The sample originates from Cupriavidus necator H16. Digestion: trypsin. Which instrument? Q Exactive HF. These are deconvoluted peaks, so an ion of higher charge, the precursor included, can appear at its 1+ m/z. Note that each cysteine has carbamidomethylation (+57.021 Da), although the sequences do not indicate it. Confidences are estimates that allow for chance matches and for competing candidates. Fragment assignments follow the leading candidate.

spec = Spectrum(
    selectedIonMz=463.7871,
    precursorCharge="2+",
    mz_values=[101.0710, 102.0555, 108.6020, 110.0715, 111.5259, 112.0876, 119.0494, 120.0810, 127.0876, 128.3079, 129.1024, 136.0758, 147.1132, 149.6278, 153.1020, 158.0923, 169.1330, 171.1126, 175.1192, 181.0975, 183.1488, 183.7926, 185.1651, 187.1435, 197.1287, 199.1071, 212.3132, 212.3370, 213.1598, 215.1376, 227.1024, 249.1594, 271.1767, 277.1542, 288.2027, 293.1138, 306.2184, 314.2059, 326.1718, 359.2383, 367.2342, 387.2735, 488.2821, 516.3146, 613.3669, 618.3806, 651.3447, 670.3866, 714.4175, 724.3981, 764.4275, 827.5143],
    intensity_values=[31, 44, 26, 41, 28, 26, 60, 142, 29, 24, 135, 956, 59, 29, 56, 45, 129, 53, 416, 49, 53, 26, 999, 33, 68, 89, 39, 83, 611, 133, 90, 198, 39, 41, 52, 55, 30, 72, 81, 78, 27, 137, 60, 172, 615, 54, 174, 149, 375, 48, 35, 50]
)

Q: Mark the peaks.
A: 175.12 [y(1)], 288.20 [y(2)], 387.27 [y(3)], 516.31 [y(4)], 613.37 [y(5)], 714.42 [y(6)], 213.16 [b(2)], 314.21 [b(3)], 158.09 [y(1)-NH3], 271.18 [y(2)-NH3], 185.17 [a(2)], 171.11 [int TP-CO], 181.10 [int TP-H2O], 187.14 [int LT-CO], 197.13 [int LT-H2O], 199.11 [int TP], 215.14 [int LT], 227.10 [int PE], 326.17 [int PEV], 102.06 [Imm-E], 112.09 [Imm-R-NH3]

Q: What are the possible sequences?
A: VLTPEVLR (near certain, 99%)

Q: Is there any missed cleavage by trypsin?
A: No missed cleavages.

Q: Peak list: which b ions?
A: b2 and b3.

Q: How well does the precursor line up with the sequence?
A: Expected m/z 463.7871; deviation 0.0 ppm.